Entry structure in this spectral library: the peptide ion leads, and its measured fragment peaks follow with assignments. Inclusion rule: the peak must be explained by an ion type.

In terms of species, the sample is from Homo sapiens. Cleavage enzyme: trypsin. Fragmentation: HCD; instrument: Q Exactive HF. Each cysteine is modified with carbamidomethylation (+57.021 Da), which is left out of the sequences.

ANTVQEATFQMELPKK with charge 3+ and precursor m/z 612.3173
-----
productMz 129.102 | height 48 | id y1-H2O
productMz 130.086 | height 14 | id y1-NH3
productMz 147.113 | height 22 | id y1
productMz 169.061 | height 28 | id b2-NH3
productMz 173.128 | height 33 | id int(TV-CO)
productMz 186.087 | height 47 | id b2
productMz 198.087 | height 8 | id int(NT-H2O)
productMz 201.123 | height 16 | id int(TV)
productMz 216.098 | height 9 | id int(NT)
productMz 226.155 | height 63 | id int(PK)
productMz 228.134 | height 14 | id int(VQ)
productMz 230.113 | height 11 | id int(QE-CO)
productMz 240.097 | height 10 | id int(QE-H2O)
productMz 258.109 | height 21 | id int(QE)
productMz 269.125 | height 32 | id b3-H2O
productMz 275.208 | height 9 | id y2
productMz 276.135 | height 12 | id int(FQ)
productMz 287.135 | height 26 | id b3
productMz 329.145 | height 12 | id int(QEA)
productMz 368.193 | height 10 | id b4-H2O
productMz 372.261 | height 100 | id y3
productMz 428.736 | height 8 | id y7-NH3^2
productMz 485.344 | height 35 | id y4
productMz 614.388 | height 23 | id y5
productMz 696.327 | height 10 | id b7-H2O
productMz 716.371 | height 29 | id y12-H2O^2
productMz 745.428 | height 45 | id y6
productMz 873.485 | height 27 | id y7
productMz 1020.559 | height 28 | id y8
productMz 1121.603 | height 20 | id y9
productMz 1192.639 | height 21 | id y10
productMz 1321.690 | height 19 | id y11
-----
Confidence: 0.99

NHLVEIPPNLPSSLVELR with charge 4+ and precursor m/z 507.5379
-----
productMz 167.081 | height 10 | id int(PS-H2O)
productMz 173.129 | height 5 | id int(SL-CO)
productMz 175.119 | height 20 | id y1
productMz 183.112 | height 10 | id int(SL-H2O)
productMz 184.107 | height 9 | id int(PN-CO)
productMz 185.091 | height 4 | id int(PS)
productMz 185.164 | height 9 | id int(LV-CO)
productMz 195.112 | height 4 | id int(PP)
productMz 201.123 | height 5 | id int(SL)
productMz 212.103 | height 48 | id int(PN)
productMz 213.159 | height 9 | id int(LV)
productMz 223.156 | height 15 | id int(HL-CO)
productMz 235.082 | height 13 | id b2-NH3
productMz 251.150 | height 26 | id int(HL)
productMz 252.109 | height 51 | id b2
productMz 288.204 | height 47 | id y2
productMz 309.156 | height 68 | id int(PPN)
productMz 325.187 | height 15 | id int(PNL)
productMz 342.203 | height 4 | id int(LVE)
productMz 348.165 | height 9 | id b3-NH3
productMz 365.194 | height 49 | id b3
productMz 402.225 | height 5 | id b7^2
productMz 417.246 | height 43 | id y3
productMz 422.240 | height 41 | id int(IPPN)
productMz 447.233 | height 5 | id b4-NH3
productMz 450.761 | height 29 | id y8^2
productMz 464.262 | height 28 | id b4
productMz 479.260 | height 24 | id int(HLVE)
productMz 516.314 | height 74 | id y4
productMz 565.306 | height 8 | id a5
productMz 576.279 | height 12 | id b5-NH3
productMz 593.301 | height 100 | id b5
productMz 629.394 | height 16 | id y5
productMz 661.378 | height 21 | id y12^2
productMz 678.391 | height 11 | id a6
productMz 688.375 | height 4 | id b6-H2O
productMz 706.389 | height 74 | id b6
productMz 716.432 | height 29 | id y6
productMz 803.459 | height 45 | id y7
productMz 882.506 | height 8 | id y8-H2O
productMz 1013.594 | height 5 | id y9
productMz 1127.628 | height 9 | id b10
-----
Confidence: 0.99

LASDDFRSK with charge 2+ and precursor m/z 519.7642
-----
productMz 84.081 | height 7 | id K-NH3 immonium
productMz 86.096 | height 100 | id L/I immonium
productMz 120.081 | height 2 | id F immonium
productMz 129.102 | height 11 | id y1-H2O
productMz 130.086 | height 3 | id y1-NH3
productMz 147.113 | height 2 | id y1
productMz 157.134 | height 34 | id a2
productMz 185.129 | height 27 | id b2
productMz 652.342 | height 24 | id y5
productMz 767.366 | height 15 | id y6
productMz 854.401 | height 46 | id y7
productMz 925.439 | height 17 | id y8
-----
Confidence: 0.99

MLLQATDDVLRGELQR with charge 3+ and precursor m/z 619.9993
-----
productMz 175.119 | height 29 | id y1
productMz 199.181 | height 12 | id int(LL-CO)
productMz 217.137 | height 100 | id a2
productMz 227.175 | height 4 | id int(LL)
productMz 242.151 | height 15 | id int(LQ)
productMz 245.132 | height 47 | id b2
productMz 416.260 | height 11 | id y3
productMz 485.795 | height 37 | id y8^2
productMz 543.307 | height 33 | id y9^2
productMz 600.818 | height 10 | id y10^2
productMz 602.324 | height 17 | id y5
productMz 651.343 | height 30 | id y11^2
productMz 677.853 | height 4 | id y12-H2O^2
productMz 686.863 | height 95 | id y12^2
productMz 741.405 | height 4 | id y6-NH3
productMz 741.885 | height 14 | id y13-H2O^2
productMz 742.382 | height 55 | id y13-NH3^2
productMz 750.893 | height 55 | id y13^2
productMz 807.434 | height 88 | id y14^2
productMz 863.972 | height 16 | id y15^2
-----
Confidence: 0.99

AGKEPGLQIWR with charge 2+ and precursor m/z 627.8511
-----
productMz 101.071 | height 4 | id a2
productMz 102.055 | height 2 | id E immonium
productMz 129.066 | height 3 | id b2
productMz 175.119 | height 12 | id y1
productMz 186.124 | height 16 | id int(GK)
productMz 240.134 | height 4 | id b3-NH3
productMz 257.161 | height 11 | id b3
productMz 258.144 | height 2 | id int(KE)
productMz 297.154 | height 2 | id int(GKE-H2O)
productMz 315.165 | height 4 | id int(GKE)
productMz 344.172 | height 2 | id y2-NH3
productMz 358.207 | height 3 | id a4
productMz 361.198 | height 4 | id y2
productMz 368.193 | height 13 | id b4-H2O
productMz 386.204 | height 36 | id b4
productMz 396.225 | height 5 | id int(PGLQ)
productMz 435.253 | height 6 | id y7^2
productMz 474.281 | height 3 | id y3
productMz 509.309 | height 2 | id int(PGLQI)
productMz 602.341 | height 3 | id y4
productMz 715.424 | height 2 | id y5
productMz 772.446 | height 7 | id y6
productMz 852.472 | height 3 | id y7-NH3
productMz 869.499 | height 100 | id y7
productMz 980.532 | height 4 | id y8-H2O
productMz 998.542 | height 17 | id y8
-----
Confidence: 0.99